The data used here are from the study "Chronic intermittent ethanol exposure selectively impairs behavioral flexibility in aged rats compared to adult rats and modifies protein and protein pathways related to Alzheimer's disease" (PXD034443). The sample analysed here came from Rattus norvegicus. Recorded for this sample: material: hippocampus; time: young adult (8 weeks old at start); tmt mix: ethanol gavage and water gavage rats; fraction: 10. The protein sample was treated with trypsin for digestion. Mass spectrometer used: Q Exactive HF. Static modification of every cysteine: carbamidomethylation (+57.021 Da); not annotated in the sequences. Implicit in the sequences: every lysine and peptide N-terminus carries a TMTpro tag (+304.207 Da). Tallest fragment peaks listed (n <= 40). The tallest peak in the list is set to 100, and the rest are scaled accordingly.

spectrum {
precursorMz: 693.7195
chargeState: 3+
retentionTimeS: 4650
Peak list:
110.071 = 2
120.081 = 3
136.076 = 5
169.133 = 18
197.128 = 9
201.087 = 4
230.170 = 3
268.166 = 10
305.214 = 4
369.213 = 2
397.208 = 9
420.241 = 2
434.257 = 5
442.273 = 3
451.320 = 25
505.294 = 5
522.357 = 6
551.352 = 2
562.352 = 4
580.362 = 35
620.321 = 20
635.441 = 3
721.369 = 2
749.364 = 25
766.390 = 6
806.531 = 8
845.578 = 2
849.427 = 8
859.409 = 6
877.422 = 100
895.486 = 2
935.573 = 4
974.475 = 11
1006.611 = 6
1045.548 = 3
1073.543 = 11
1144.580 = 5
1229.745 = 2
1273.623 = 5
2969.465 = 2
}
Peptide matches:
* EADEQPVAELIEK (confidence 99%)
Modifications: only the fixed ones
Calculated monoisotopic mass: 2078.1392 Da
Error: -1.2 ppm
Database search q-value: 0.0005
Interpreted peaks: [(169.133, "PV-CO internal"), (197.128, "PV internal"), (201.087, "AE internal"), (268.166, "PVA internal"), (305.214, "whole tag"), (397.208, "PVAE internal"), (434.257, "b1"), (451.320, "y1"), (505.294, "b2"), (562.352, "y2-H2O"), (580.362, "y2"), (620.321, "b3"), (721.369, "a4"), (749.364, "b4"), (806.531, "y4"), (849.427, "a5"), (859.409, "b5-H2O"), (877.422, "b5"), (935.573, "y5"), (974.475, "b6"), (1006.611, "y6"), (1045.548, "a7"), (1073.543, "b7"), (1144.580, "b8"), (1273.623, "b9")]